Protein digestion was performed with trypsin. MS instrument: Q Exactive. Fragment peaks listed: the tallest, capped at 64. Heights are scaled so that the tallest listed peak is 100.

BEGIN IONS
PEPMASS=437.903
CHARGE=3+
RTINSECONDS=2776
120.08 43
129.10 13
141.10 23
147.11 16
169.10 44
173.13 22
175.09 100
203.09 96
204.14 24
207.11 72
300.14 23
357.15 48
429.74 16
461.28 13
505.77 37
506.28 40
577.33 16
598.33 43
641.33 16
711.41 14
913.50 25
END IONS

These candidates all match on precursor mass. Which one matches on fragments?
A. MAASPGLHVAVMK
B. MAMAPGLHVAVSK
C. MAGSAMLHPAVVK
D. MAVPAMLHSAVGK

D
b and y ions matched to peaks: 2 for A, 2 for B, 3 for C and 8 for D.

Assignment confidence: 99%
Assigned peaks: 129.10 is y1-H2O+, 147.11 is y1+, 203.09 is b2+, 204.14 is y2+, 300.14 is int(PAM), 461.28 is y5+, 505.77 is y10++, 506.28 is y10++ isotope, 598.33 is y6+, 711.41 is y7+, 913.50 is y9+